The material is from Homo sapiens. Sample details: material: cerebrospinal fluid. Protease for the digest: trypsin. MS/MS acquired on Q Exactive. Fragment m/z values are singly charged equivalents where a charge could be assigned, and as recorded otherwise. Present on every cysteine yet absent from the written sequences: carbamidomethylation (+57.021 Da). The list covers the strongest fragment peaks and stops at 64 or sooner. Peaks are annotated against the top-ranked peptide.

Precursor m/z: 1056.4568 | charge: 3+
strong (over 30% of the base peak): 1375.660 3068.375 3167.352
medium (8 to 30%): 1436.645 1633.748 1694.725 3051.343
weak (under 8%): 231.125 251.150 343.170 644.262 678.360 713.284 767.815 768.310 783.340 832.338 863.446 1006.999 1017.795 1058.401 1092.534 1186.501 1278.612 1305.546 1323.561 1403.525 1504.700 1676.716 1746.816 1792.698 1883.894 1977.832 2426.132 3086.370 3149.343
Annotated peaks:
ion	m/z
y5	678.360
y7 +NA	863.446
y9 +TQ	1092.534
y11 +GE	1278.612
y12 +P	1375.660
y13 +E	1504.700
y14 +E	1633.748
y15 +L	1746.816
y16 +H	1883.894
b3 +GER	343.170
b6 +GED	644.262
b13^2	767.815
b14^2 +E	832.338
b15 +E	1792.698
y21-H3PO4	2426.132
b7-H3PO4	713.284
b10-H3PO4	1058.401
b11-H3PO4	1186.501
b12-H3PO4	1323.561
b12-H2O	1403.525
b13-H3PO4	1436.645
b14-H3PO4^2	783.340
b15-H3PO4	1694.725
b18-H3PO4	1977.832
precursor	3167.352
internal HL	251.150
b13^2+i	768.310
Call: GERGEDS(ph)SEEKHLEEPGETQNAFLNER, tentative / GERGEDSS(ph)EEKHLEEPGETQNAFLNER, tentative
Protein: Secretogranin-1 (CHGB, P05060)
Protein positions: 176-202